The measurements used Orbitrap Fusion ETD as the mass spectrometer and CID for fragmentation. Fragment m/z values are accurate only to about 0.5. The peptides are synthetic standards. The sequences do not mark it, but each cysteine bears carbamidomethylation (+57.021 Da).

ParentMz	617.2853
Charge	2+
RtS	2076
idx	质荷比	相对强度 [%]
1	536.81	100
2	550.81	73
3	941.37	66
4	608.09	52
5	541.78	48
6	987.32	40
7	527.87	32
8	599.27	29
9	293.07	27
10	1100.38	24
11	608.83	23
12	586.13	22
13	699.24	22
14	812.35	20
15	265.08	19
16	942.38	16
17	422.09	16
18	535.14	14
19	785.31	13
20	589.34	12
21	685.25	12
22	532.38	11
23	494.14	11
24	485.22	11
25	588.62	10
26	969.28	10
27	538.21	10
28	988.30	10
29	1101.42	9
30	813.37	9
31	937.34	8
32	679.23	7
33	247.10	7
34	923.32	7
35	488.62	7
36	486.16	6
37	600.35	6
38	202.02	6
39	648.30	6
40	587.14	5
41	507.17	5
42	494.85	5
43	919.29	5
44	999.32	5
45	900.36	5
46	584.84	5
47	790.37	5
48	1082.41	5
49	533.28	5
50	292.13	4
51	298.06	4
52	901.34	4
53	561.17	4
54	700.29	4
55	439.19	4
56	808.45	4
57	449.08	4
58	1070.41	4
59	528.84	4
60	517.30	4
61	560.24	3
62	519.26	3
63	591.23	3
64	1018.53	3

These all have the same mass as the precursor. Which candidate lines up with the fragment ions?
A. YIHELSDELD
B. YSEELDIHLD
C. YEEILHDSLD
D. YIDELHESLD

Choice C (YEEILHDSLD).

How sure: confident, 99%
Ion assignments: 550.81 b9++, 941.37 y8+, 608.09 precursor-H2O++, 541.78 b9-H2O++, 987.32 b8+, 293.07 b2+, 1100.38 b9+, 586.13 y5+, 699.24 y6+, 812.35 y7+, 265.08 a2+, 942.38 y8+ isotope, 422.09 b3+, 535.14 b4+, 785.31 b6+, 494.14 b8++, 969.28 b8-H2O+, 988.30 b8+ isotope, 1101.42 b9+ isotope, 813.37 y7+ isotope, 247.10 y2+, 923.32 y8-H2O+, 648.30 b5+, 587.14 y5+ isotope, 507.17 a4+, 900.36 b7+, 1082.41 b9-H2O+, 700.29 y6+ isotope, 449.08 y4+, 1070.41 y9+, 517.30 b4-H2O+